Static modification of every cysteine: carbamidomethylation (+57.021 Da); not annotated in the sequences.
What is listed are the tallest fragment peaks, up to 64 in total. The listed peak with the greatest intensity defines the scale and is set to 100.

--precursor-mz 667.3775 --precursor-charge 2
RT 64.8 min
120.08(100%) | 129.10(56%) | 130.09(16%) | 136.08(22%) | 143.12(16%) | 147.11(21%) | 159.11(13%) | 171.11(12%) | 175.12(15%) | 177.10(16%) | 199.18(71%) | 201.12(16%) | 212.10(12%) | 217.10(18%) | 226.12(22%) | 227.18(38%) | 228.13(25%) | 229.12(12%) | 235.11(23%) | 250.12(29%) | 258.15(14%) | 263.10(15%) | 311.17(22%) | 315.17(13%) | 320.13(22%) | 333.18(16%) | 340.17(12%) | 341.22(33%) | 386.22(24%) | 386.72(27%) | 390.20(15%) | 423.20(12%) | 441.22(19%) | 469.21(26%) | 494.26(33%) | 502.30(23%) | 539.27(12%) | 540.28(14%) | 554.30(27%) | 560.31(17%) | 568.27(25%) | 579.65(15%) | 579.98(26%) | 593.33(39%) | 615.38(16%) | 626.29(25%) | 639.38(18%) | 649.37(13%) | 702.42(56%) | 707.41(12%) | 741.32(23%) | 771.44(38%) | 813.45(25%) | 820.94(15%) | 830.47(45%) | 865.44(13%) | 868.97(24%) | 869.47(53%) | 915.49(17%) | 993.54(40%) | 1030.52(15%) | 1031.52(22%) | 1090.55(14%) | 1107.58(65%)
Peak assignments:
147.11: y1 +K
502.30: y4 +NLQ
615.38: y5 +L
702.42: y6 +S
830.47: y7 +Q
993.54: y8 +Y
1107.58: y9 +N
554.30: y9 2+
227.18: b2 +LL
341.22: b3 +N
129.10: y1-H2O
130.09: y1-NH3
258.15: y2-NH3
813.45: y7-NH3
1090.55: y9-NH3
199.18: a2
315.17: int(SLN)
136.08: imm(Y)
Sequence: LLNYQSLNLQK (prob. 0.99)
Modified residues: none
Calculated mass: 1332.7402 Da
Precursor error: +0.2 ppm
Explained intensity: 37%
Bonds covered: 7 of 10
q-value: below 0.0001
Protein match: Amine oxidase domain-containing protein (KIW84_015059, A0A9D5BPR0)
Order not fixed by the main ion series: N8-Q10
Likely also present: FDPPEGIVIDGSPNVKGEK, 3+, precursor 666.68. Ions: b2 263.10, y3 333.18, y7 771.44, y9 915.49, y10 1030.52

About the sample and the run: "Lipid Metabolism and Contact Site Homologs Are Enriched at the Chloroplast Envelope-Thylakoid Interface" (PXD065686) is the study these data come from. Derived from Lathyrus oleraceus. Proteins were proteolysed with trypsin. The instrument was Orbitrap Eclipse.